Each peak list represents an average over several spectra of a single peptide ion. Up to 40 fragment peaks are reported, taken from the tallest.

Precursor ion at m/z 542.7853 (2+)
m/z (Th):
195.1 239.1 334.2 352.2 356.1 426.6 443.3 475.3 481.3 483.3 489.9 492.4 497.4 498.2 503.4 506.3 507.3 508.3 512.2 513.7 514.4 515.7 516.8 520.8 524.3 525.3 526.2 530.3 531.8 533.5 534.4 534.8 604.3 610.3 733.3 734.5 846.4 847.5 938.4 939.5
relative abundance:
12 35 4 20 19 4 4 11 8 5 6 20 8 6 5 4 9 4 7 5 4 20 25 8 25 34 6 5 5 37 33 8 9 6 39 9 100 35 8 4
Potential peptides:
1. THLEETQVK [very high, 99%]
Theoretical neutral mass: 1083.5560 Da
Cleavages seen: 6 of 8
From protein: dTTP/UTP pyrophosphatase (SPAC3G6.03c, O14141)
Species: Schizosaccharomyces pombe
Assignments: y4 = 475.3, y5 = 604.3, y6 = 733.3, y7 = 846.4, y8++ = 492.4, b2 = 239.1, b3 = 352.2, b4 = 481.3, b5 = 610.3, b8 = 938.4, y8-H2O++ = 483.3, b3-H2O = 334.2, b6++ or y3-H2O = 356.1, precursor-H2O++ = 533.5, y7 13C = 847.5, b8 13C = 939.5

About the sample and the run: The sample comes from Schizosaccharomyces pombe. Fragmentation mode: CID. Fragment m/z values are accurate only to about 0.5.